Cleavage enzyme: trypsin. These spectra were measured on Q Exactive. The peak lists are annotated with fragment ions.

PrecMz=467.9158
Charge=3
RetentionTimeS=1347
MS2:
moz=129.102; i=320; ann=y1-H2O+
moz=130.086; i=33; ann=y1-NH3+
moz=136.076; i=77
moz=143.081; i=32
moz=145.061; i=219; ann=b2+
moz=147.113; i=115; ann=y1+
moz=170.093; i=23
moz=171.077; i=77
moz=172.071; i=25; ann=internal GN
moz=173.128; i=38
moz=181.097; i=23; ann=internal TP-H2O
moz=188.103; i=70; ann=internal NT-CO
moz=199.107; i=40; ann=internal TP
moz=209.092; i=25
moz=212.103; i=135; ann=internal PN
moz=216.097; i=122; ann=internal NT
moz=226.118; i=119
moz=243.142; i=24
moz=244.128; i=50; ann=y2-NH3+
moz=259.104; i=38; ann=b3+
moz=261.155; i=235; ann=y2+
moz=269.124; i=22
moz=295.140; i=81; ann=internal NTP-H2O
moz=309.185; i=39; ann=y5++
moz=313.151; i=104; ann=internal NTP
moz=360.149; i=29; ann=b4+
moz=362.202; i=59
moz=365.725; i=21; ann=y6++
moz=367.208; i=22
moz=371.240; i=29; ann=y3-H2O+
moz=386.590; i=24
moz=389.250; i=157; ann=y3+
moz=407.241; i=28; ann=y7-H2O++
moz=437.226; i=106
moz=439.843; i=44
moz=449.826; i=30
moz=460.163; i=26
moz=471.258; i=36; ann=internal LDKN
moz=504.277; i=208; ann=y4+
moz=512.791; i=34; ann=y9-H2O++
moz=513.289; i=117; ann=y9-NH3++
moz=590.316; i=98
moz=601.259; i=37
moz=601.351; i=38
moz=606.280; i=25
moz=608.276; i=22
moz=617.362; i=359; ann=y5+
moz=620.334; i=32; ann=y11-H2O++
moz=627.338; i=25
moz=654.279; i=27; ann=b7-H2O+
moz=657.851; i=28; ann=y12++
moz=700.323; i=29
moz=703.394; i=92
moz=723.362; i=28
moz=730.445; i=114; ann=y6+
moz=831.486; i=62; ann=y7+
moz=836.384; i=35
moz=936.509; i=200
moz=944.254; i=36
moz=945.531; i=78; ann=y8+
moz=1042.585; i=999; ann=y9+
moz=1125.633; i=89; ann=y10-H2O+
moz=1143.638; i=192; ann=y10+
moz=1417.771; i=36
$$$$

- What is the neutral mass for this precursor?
  Using (m/z − 1.00728) × 3, the mass is 1400.726 Da.

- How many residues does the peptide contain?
  A total of 13 residues.

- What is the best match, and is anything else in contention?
  SGNTPNTLLDKNK
Confidence: 0.99
Not ruled out: none

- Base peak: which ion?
  At m/z 1042.585: y9+, corresponding to the last 9 residues (PNTLLDKNK), charge 1+.

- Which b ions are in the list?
  b2, b3 and b4.

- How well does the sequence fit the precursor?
  Theoretical m/z 467.9159; mass error -0.3 ppm.